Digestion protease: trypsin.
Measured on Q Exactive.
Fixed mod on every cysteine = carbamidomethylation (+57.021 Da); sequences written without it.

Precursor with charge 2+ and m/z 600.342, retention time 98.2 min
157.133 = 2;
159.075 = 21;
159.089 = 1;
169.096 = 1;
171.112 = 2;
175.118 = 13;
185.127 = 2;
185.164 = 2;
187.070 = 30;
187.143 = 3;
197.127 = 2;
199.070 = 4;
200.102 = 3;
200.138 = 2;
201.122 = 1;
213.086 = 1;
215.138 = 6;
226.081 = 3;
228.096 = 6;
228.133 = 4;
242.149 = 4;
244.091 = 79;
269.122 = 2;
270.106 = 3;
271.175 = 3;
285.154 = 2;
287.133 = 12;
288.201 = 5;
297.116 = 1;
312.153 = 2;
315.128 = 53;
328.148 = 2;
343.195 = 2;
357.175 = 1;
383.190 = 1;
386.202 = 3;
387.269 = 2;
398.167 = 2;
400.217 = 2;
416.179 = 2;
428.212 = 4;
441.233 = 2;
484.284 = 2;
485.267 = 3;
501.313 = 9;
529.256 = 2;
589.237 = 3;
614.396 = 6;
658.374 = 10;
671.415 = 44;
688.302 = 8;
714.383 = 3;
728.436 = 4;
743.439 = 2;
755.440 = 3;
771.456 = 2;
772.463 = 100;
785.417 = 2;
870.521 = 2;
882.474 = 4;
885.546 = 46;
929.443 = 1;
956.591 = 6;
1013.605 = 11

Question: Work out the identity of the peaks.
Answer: y1 +R = 175.12; y2 +L = 288.20; y3 +V = 387.27; y4 +N = 501.31; y5 +L = 614.40; y6 +G = 671.42; y7 +T = 772.46; y8 +I = 885.55; y9 +A = 956.59; y10 +G = 1013.61; b2 +DA = 187.07; b3 +G = 244.09; b4 +A = 315.13; b5 +I = 428.21; b6 +T = 529.26; y2-NH3 = 271.18; y4-NH3 = 484.28; y7-NH3 = 755.44; b3-H2O = 226.08; b4-H2O = 297.12; a2 = 159.08; a4 = 287.13; a5 = 400.22; int(AI-CO) = 157.13; int(GL) = 171.11; int(AI) = 185.13; int(IT-CO) = 187.14; int(IT-H2O) = 197.13; int(AGA) = 200.10; int(LN-CO) = 200.14; int(IT) = 215.14; int(LN) = 228.13; int(GAI) = 242.15; int(GLN) = 285.15; int(GAIT) = 343.20; int(TGLN) = 386.20

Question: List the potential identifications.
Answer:
* DAGAITGLNVLR (0.99)

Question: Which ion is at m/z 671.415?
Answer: The peak at m/z 671.415 is y6: the last 6 residues (GLNVLR), charge 1+.

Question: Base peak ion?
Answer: m/z 772.463 is identified as y7, representing the last 7 residues (TGLNVLR), charge 1+.